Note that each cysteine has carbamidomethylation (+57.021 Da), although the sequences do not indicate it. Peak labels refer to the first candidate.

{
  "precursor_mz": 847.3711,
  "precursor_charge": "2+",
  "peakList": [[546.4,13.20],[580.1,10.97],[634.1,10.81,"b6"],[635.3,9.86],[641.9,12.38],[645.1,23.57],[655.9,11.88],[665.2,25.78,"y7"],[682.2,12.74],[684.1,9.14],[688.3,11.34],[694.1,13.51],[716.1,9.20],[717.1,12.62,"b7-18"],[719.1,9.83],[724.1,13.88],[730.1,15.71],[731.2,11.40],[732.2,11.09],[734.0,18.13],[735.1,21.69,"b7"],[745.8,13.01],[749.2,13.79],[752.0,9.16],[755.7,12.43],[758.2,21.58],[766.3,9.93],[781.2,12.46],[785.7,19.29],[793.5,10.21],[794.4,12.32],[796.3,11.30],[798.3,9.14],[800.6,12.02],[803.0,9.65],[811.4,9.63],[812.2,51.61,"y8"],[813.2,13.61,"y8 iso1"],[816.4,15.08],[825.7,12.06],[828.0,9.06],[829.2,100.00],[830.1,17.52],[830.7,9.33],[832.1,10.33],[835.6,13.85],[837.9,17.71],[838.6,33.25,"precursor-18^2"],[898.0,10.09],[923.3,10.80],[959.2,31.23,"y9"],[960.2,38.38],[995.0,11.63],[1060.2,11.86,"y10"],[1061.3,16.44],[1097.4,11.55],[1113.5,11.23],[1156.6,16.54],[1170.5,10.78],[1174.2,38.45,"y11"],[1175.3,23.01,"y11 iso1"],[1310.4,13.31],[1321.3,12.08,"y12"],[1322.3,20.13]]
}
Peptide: ADDAFNTFFSETGSGK (probable)
Formula: C74H104N18O28
Error: +0.5 ppm
Cleavages seen: 6 of 15
Protein match: Tubulin alpha chain (KP509_37G058200, A0A8T2Q8H0)
Location: 45-60
Observed mass: 1692.728 Da

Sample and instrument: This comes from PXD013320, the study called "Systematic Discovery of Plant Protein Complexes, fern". In terms of species, the sample is from Ceratopteris richardii. Proteins were proteolysed with trypsin. Analysis was carried out on Orbitrap Fusion. Fragment m/z values are accurate only to about 0.5.